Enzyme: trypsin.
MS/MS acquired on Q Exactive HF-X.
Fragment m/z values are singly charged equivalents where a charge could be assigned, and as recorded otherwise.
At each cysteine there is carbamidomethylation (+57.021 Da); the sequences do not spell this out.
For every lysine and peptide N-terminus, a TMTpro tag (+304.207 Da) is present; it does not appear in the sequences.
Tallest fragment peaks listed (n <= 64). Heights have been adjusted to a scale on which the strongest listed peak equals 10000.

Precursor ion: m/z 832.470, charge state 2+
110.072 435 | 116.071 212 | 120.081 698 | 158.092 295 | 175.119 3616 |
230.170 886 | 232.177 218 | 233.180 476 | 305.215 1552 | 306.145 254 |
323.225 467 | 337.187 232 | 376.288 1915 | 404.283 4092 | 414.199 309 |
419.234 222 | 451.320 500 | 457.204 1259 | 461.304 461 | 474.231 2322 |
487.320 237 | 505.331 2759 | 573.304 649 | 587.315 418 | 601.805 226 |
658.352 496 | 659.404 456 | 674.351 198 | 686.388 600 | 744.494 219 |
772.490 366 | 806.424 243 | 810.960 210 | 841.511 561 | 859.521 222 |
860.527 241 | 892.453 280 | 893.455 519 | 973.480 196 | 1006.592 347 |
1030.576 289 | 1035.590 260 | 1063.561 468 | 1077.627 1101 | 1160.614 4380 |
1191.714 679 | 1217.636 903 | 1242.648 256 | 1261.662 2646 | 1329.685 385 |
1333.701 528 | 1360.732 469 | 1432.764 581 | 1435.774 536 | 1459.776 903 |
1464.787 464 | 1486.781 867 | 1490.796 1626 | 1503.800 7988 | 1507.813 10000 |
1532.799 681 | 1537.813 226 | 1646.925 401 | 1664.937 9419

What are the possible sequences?
VTPGISFAIPSDR
Match confidence: 0.99

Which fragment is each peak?
- y(1) +R, 175.119
- y(4) +PSD, 474.231
- y(5) +I, 587.315
- y(6) +A, 658.352
- y(8) +SF, 892.453
- b(1) +V, 404.283
- b(2) +T, 505.331
- b(4) +PG, 659.404
- b(5) +I, 772.490
- b(6) +S, 859.521
- b(7) +F, 1006.592
- b(8) +A, 1077.627
- y(1)-NH3, 158.092
- y(4)-NH3, 457.204
- y(12)-H2O, 1242.648
- b(2)-H2O, 487.320
- b(6)-H2O, 841.511
- a(1), 376.288
- a(5), 744.494
- internal-SFA, 306.145
- internal-PGISFA, 573.304
- immonium F, 120.081
- cleaved tag, 305.215
- b(6) isotope, 860.527

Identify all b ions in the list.
b1, b2, b4, b5, b6, b7 and b8.